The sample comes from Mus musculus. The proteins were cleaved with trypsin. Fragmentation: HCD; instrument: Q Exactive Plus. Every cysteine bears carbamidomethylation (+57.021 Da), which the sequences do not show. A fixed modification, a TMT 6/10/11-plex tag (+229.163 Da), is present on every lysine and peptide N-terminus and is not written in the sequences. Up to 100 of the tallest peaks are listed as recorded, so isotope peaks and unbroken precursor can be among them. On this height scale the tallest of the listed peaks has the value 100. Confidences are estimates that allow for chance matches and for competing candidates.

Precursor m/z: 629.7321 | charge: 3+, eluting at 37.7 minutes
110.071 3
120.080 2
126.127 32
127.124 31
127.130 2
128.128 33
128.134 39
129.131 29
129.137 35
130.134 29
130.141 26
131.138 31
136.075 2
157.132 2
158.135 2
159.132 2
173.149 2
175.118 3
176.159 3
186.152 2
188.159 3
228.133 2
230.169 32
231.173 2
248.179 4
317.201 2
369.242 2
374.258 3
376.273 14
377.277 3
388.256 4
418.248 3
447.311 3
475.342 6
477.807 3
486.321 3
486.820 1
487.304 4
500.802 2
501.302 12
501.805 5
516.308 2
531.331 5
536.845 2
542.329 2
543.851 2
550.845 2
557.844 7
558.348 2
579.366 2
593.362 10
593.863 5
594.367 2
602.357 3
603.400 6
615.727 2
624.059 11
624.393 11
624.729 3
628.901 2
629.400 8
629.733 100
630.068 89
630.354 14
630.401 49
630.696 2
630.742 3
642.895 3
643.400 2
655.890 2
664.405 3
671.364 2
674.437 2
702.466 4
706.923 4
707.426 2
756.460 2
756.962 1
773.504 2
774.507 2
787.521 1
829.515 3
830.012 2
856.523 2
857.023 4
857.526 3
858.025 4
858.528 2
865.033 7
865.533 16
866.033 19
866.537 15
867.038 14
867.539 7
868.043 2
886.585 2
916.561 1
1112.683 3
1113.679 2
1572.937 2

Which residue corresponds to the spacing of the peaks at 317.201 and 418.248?
They sit 101.047 apart, and that matches threonine (T) (residue mass 101.048).

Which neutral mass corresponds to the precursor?
1886.174 Da, which is the difference m/z − 1.00728 multiplied by 3.

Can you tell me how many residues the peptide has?
11 amino acid residues.

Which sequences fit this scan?
- STKPELAVQVK | near certain

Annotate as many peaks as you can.
126.127: reporter ion, 127.124: reporter ion, 127.130: reporter ion, 128.128: reporter ion, 128.134: reporter ion, 129.131: reporter ion, 129.137: reporter ion, 130.134: reporter ion, 130.141: reporter ion, 131.138: reporter ion, 230.169: intact tag, 231.173: intact tag iso1, 317.201: b1, 376.273: y1, 377.277: y1 iso1, 388.256: b3^2, 418.248: b2, 475.342: y2, 501.302: b5^2, 501.805: b5^2 iso1, 557.844: b6^2, 558.348: b6^2 iso1, 593.362: b7^2, 593.863: b7^2 iso1, 594.367: b7^2 iso2, 603.400: y3, 624.059: p-17^3, 624.393: p-17^3 iso1, 624.729: p-17^3 iso2, 629.733: p^3, 630.068: p^3 iso1, 630.401: p^3 iso2, 642.895: b8^2, 643.400: b8^2 iso1, 702.466: y4, 706.923: b9^2, 707.426: b9^2 iso1, 756.460: b10^2, 756.962: b10^2 iso1, 773.504: y5, 774.507: y5 iso1, 886.585: y6, 1112.683: y8, 1113.679: y8 iso1

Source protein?
Nibrin (Nbn, Q9R207), residues 567 to 577.

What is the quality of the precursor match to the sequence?
Error in ppm: -3.4 (calculated m/z 629.7343).

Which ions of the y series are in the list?
y1, y2, y3, y4, y5, y6 and y8.

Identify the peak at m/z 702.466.
m/z 702.466, ion y4, the last 4 residues (VQVK), charge 1+.